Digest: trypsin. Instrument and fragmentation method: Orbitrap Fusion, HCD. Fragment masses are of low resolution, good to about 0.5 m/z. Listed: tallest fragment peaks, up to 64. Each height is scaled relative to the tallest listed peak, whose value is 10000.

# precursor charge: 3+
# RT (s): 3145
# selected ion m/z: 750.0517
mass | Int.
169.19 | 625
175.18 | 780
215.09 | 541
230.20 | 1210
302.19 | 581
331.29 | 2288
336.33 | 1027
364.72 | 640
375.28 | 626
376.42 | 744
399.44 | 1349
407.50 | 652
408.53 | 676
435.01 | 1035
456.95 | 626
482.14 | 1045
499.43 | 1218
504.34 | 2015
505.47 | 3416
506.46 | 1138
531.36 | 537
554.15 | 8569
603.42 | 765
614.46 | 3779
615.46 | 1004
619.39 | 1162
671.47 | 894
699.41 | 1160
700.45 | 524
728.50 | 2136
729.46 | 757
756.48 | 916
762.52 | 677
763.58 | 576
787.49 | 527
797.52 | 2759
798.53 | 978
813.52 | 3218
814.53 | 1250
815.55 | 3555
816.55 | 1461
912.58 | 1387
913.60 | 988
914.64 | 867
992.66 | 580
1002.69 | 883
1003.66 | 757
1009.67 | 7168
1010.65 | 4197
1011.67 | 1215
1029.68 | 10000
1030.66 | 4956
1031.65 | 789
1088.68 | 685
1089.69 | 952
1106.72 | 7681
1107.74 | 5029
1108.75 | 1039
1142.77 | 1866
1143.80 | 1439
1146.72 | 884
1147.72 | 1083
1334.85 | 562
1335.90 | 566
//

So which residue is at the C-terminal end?
Arginine (R).

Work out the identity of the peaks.
y_1 +R 175.18, y_3 +LS 375.28, y_4 +E 504.34, y_5 +D 619.39, y_6 +H 756.48, y_7 +G 813.52, y_8 +V 912.58, y_8^2+ 456.95, y_9 +P 1009.67, y_9^2+ 505.47, y_10 +P 1106.72, y_10^2+ 554.15, y_12 +DL 1334.85, b_1 +(+229.16)-T 331.29, b_3 +PA 499.43, b_4 +D 614.46, b_5 +G 671.47, b_5^2+ 336.33, b_6 +G 728.50, b_9 +SVD 1029.68, b_10 +L 1142.77, y_9-17 992.66, y_10-18 1088.68, y_10-17 1089.69, b_7-18 797.52, a_7 787.49, b_7 or b_15^2+ 815.55, b_4 iso1 615.46, b_6 iso1 729.46, b_7-18 iso1 798.53, y_7 iso1 814.53, y_8 iso1 913.60, y_9 iso1 1010.65, b_9 iso1 1030.66, y_10 iso1 1107.74, b_10 iso1 1143.80, y_12 iso1 1335.90

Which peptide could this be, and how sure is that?
* (+229.16)-TPADGGSVDLPPVGHDELSR: 99%

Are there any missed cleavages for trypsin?
None.

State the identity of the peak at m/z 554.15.
The identity of the m/z 554.15 peak is y_10^2+: the last 10 residues (PPVGHDELSR), charge 2+.

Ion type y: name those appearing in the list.
y1, y3, y4, y5, y6, y7, y8, y9, y10 and y12.